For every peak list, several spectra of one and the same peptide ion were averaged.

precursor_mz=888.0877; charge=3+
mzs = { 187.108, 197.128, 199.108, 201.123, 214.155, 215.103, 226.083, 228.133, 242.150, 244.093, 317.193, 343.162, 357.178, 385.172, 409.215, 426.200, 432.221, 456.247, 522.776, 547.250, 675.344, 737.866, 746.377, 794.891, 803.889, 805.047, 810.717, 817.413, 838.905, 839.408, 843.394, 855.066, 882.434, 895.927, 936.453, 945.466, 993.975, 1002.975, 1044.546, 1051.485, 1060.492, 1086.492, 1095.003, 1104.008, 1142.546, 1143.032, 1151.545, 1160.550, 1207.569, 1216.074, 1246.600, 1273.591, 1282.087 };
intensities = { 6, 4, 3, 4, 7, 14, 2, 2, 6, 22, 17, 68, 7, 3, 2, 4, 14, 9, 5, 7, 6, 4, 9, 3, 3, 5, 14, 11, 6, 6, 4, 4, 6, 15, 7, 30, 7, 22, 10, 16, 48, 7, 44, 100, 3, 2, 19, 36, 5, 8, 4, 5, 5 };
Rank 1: VDQLSNDVNAM[Oxidation]RSD[Carbamidomethyl]VQAAKDDAAR
Probability correct: 80%
Competing matches: VDQLSND[Carbamidomethyl]VNAM[Oxidation]RSDVQAAKDDAAR [15%]
The doubt is over which residue is modified.
Taxon: Escherichia coli
Fragment ions, taking the likeliest candidate: a2 187.108 | int(LS) 201.123 | int(QL-CO) 214.155 | b2 215.103 | int(VQ) 228.133 | int(QL) 242.150 | int(DQ) 244.093 | y3 317.193 | b3 343.162 | int(DQL) 357.178 | y8 2+ 409.215 | y4 432.221 | b4 456.247 | y10 2+ 522.776 | y5 547.250 | y6 675.344 | y7 746.377 | y14-H2O 2+ 794.891 | y14 2+ 803.889 | y8 817.413 | y15 2+ 839.408 | y23 3+ 855.066 | y9 945.466 | y10 1044.546 | y19-H2O 2+ 1051.485 | y19 2+ 1060.492 | y20-H2O 2+ 1095.003 | y20 2+ 1104.008 | y21-H2O 2+ 1151.545 | y21 2+ 1160.550 | y22-NH3 2+ 1216.074 | y23-NH3 2+ 1273.591 | y23 2+ 1282.087

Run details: Organism: Escherichia coli. The fragmentation method was HCD.